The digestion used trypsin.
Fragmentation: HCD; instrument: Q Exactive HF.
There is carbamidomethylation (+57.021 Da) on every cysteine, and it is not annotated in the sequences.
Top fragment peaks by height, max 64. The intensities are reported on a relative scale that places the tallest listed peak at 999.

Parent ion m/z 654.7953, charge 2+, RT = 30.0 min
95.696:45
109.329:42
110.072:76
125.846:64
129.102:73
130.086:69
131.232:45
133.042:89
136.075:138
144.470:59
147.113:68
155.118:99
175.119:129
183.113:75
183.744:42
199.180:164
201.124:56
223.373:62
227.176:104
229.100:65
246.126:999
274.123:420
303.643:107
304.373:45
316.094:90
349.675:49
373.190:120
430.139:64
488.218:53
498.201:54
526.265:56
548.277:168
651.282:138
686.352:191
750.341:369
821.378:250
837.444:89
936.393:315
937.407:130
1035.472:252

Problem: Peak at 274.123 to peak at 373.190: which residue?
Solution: They sit 99.067 apart, and that matches valine (V) (residue mass 99.068).

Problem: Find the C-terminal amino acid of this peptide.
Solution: Arginine [R].

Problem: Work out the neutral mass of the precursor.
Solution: That works out to 1307.576 Da: (m/z − 1.00728) × 2.

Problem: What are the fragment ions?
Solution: y1 +R = 175.119; y5 = 548.277; y7 +SD = 750.341; y8 +A = 821.378; y9 +D = 936.393; y10 +V = 1035.472; b2 +CL = 274.123; b3 +V = 373.190; b4 +D = 488.218; a1 = 133.042; a2 = 246.126

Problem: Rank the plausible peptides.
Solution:
  CLVDASDTSQGR [0.99]

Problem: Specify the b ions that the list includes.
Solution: b2, b3 and b4.

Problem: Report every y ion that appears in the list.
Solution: y1, y5, y7, y8, y9 and y10.

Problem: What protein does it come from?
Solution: NAD(+) hydrolase SARM1 (SARM1, Q6SZW1, Homo sapiens), residues 311 to 322.